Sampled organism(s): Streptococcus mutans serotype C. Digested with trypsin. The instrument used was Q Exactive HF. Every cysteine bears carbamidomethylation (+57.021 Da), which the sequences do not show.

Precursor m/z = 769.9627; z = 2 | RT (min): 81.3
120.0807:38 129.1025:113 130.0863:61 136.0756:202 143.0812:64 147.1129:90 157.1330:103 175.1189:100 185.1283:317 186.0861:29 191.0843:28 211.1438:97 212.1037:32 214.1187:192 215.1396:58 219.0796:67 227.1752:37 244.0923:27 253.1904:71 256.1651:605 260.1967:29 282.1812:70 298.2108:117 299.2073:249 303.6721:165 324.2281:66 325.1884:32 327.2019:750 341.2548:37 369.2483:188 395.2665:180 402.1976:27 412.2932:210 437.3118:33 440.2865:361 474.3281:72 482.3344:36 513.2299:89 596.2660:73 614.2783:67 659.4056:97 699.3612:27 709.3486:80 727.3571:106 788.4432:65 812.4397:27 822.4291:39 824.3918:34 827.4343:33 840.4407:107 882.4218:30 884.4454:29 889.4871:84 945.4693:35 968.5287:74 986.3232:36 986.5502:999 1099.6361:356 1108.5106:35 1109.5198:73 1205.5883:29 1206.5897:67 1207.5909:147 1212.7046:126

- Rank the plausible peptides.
  LAAAILPTEGQTLLK (prob. 0.99)

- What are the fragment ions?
  129.1025,y(1)-H2O
130.0863,y(1)-NH3
143.0812,internal-AA
147.1129,y(1)
157.1330,a(2)
185.1283,b(2)
186.0861,internal-GQ
211.1438,internal-LP
214.1187,internal-AAA
215.1396,internal-TL
227.1752,internal-IL
256.1651,b(3)
260.1967,y(2)
298.2108,internal-AIL
299.2073,a(4)
324.2281,internal-ILP
327.2019,b(4)
369.2483,internal-AAIL
395.2665,internal-AILP
412.2932,a(5)
440.2865,b(5)
474.3281,y(4)
513.2299,internal-PTEGQ
614.2783,internal-PTEGQT
659.4056,y(6)
788.4432,y(7)
986.5502,y(9)
1099.6361,y(10)

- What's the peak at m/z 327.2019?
  The peak at m/z 327.2019 is the ion b(4), which here means the first 4 residues (LAAA), charge 1+.